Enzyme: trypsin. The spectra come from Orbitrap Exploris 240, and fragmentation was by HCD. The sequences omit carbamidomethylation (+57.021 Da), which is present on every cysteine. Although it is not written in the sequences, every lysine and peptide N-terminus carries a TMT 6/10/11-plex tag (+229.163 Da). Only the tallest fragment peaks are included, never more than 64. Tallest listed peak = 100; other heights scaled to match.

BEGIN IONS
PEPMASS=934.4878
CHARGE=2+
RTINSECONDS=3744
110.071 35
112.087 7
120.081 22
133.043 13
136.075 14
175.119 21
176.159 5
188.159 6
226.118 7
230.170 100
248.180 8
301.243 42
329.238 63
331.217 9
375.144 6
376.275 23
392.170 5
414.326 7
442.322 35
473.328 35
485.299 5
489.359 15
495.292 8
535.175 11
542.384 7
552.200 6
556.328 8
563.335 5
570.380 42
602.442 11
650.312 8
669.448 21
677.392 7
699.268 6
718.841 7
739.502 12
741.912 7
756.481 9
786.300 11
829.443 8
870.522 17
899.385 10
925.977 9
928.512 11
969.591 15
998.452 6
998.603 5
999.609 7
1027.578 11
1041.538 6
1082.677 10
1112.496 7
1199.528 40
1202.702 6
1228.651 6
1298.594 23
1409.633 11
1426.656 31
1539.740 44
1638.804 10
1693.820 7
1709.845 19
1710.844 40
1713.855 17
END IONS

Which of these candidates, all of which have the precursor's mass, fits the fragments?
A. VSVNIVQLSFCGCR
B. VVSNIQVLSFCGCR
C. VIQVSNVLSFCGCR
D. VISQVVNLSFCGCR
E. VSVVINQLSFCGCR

VIQVSNVLSFCGCR, option C. In terms of matched b and y ions, the counts are 10 for A, 12 for B, 20 for C, 14 for D and 10 for E.

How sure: very strong, 99%
Fragment ions: 112.087 (imm R-NH3), 120.081 (imm F), 133.043 (imm C(cam)), 175.119 (y1), 230.170 (intact tag), 301.243 (a1), 329.238 (b1), 375.144 (y3-NH3), 392.170 (y3), 414.326 (a2), 442.322 (b2), 535.175 (y4-NH3), 542.384 (a3), 552.200 (y4), 570.380 (b3), 669.448 (b4), 699.268 (y5), 756.481 (b5), 786.300 (y6), 870.522 (b6), 899.385 (y7), 925.977 (precursor-NH3^2), 969.591 (b7), 998.452 (y8), 1082.677 (b8), 1112.496 (y9), 1199.528 (y10), 1298.594 (y11), 1409.633 (y12-NH3), 1426.656 (y12), 1539.740 (y13)